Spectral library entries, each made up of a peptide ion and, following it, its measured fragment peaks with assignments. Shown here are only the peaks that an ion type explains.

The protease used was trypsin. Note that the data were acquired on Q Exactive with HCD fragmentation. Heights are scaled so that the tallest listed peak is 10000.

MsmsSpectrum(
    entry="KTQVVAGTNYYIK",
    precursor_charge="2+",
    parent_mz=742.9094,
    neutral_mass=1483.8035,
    mass_to_charge=[129.102, 130.086, 136.076, 147.113, 212.103, 212.140, 228.134, 230.114, 230.148, 260.197, 270.181, 329.182, 423.258, 429.281, 457.275, 556.344, 586.325, 627.382, 700.359, 734.386, 801.409, 858.438, 899.498, 929.475, 1028.543, 1062.556, 1127.608, 1208.579, 1356.717],
    RelativeIntensity=[10000, 1899, 5918, 3367, 246, 565, 576, 1249, 310, 1326, 391, 1083, 553, 441, 754, 518, 807, 369, 382, 424, 421, 1104, 707, 1877, 1727, 743, 713, 404, 437],
    ann=["y1-18", "y1-17", "immonium Y", "y1", "int(AGT-18)", "b2-18", "int(VAG)", "int(AGT)", "b2", "y2", "int(VVA)", "int(TQV)", "y3", "a4", "b4", "b5", "y4", "b6", "y5", "precursor-17^2", "y6", "y7", "b9", "y8", "y9", "b10", "y10", "b11-17", "y12"]
)
P(correct): 99%